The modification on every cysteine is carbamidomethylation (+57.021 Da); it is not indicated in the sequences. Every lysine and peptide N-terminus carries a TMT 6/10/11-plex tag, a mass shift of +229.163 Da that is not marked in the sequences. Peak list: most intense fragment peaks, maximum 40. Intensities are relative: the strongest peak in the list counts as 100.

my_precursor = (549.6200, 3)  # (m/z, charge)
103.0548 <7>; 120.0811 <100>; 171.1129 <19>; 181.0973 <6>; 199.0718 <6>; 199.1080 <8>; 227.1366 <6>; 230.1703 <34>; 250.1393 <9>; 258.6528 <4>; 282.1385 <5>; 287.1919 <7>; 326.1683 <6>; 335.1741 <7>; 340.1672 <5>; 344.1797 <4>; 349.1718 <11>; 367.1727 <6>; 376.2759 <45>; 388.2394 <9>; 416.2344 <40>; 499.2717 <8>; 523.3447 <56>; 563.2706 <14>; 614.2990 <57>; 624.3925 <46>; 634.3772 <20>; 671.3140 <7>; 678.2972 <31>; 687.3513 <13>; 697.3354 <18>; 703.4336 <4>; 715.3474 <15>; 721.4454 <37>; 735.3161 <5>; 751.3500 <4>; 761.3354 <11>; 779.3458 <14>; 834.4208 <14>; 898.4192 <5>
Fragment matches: 120.0811: Imm-F; 171.1129: int. PT-CO; 181.0973: int. PT-H2O; 199.1080: int. PT; 230.1703: intact tag; 287.1919: b_1; 376.2759: y_1; 388.2394: a_2; 416.2344: b_2; 499.2717: b_3-CH4SO; 523.3447: y_2; 563.2706: b_3; 614.2990: b_4-CH4SO; 624.3925: y_3; 678.2972: b_4; 703.4336: y_4-H2O; 715.3474: b_5-CH4SO; 721.4454: y_4; 751.3500: a_5; 761.3354: b_5-H2O; 779.3458: b_5
Candidates: {"GEM[Oxidation]DTFPTFK": "90%"}
Molecular formula: C69[13C]8H117N13[15N]2O22S; Calculated monoisotopic mass: 1645.8427 Da; Precursor mass error: -2.8 ppm; Explained intensity: 78%; Cleavages seen: 9 of 9; From protein: ATP synthase peripheral stalk subunit F6, mitochondrial (Atp5pf, P97450); Precursor neutral mass: 1645.838 Da

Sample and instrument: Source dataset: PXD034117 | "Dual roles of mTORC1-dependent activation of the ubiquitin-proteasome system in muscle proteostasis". This one is from Mus musculus. Conditions of this sample: material: skeletal muscle. Peptides were produced with trypsin as the protease. Recorded on Q Exactive HF.